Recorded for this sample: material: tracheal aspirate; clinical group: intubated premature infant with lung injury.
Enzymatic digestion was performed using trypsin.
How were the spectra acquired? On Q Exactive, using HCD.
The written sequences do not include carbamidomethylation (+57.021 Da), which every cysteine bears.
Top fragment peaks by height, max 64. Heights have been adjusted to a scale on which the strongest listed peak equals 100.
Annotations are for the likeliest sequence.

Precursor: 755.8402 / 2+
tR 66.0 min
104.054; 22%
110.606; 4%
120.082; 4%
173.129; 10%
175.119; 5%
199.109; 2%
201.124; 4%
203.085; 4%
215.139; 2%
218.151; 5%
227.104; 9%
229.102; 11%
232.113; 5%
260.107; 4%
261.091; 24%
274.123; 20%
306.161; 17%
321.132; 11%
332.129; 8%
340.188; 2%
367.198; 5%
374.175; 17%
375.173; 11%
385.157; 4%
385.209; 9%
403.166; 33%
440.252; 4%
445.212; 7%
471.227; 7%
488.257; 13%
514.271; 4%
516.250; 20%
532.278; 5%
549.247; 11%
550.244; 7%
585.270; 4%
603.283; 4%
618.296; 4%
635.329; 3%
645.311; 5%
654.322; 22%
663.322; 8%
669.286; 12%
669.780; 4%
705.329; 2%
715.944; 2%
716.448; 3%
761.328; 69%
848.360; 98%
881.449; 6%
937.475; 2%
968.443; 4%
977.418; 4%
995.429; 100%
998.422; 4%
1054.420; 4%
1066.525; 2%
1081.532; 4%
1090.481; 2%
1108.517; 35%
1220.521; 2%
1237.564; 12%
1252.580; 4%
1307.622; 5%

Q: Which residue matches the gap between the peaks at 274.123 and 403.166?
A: Measured gap 129.043 versus residue mass 129.043: a match to glutamate (E).

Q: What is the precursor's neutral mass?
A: The value is 1509.666 Da, the product of (m/z − 1.00728) and 2.

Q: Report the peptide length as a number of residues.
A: 13 residues in total.

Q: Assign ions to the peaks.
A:
175.119,y1
306.161,y2
549.247,y4
761.328,y6
848.360,y7
995.429,y8
1108.517,y9
1237.564,y10
274.123,b3
403.166,b4
516.250,b5
663.322,b6
977.418,y8-H2O
1220.521,y10-NH3
385.157,b4-H2O
645.311,b6-H2O
375.173,a4
488.257,a5
635.329,a6
203.085,internal-AM
261.091,internal-ME
332.129,internal-AME
374.175,internal-MEL
445.212,internal-AMEL
104.054,M immonium
120.082,F immonium

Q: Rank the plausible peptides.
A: AAMELFSPDQDMR (confident)